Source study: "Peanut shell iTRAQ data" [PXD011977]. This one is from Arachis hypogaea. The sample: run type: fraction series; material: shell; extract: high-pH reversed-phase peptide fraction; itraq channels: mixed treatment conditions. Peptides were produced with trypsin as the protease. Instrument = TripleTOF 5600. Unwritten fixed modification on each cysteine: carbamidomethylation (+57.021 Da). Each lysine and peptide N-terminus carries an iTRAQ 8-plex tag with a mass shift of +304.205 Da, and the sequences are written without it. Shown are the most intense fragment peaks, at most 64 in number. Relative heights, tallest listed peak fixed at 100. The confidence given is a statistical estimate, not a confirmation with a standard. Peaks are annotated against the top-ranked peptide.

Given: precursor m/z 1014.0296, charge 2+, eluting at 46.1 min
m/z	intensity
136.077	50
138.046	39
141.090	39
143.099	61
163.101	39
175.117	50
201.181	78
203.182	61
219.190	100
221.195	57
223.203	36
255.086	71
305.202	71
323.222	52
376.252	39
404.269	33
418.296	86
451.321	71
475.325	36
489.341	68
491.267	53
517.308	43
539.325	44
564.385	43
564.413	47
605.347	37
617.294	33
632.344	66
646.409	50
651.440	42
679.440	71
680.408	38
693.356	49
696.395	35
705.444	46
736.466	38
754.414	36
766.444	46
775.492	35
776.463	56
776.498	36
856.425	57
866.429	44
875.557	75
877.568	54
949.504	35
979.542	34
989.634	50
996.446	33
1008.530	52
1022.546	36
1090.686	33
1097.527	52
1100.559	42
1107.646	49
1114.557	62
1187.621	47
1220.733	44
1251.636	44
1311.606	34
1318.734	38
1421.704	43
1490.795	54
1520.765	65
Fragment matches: y(1) +K 451.321 | y(2) +L 564.413 | y(3) +D 679.440 | b(2) +GE 491.267 | b(4) +AM 693.356 | b(5) +Y 856.425 | y(4)-H2O 776.463 | Y immonium 136.077
Sequence: GEAMYMVFDDLK [0.90]
Modifications: only the fixed ones; Elemental formula: C77[13C]14H143N19[15N]2O26S2; Calculated mass: 2026.0365 Da; Error: +4.0 ppm; Explained intensity: 14%; Cleavages seen: 6 of 11; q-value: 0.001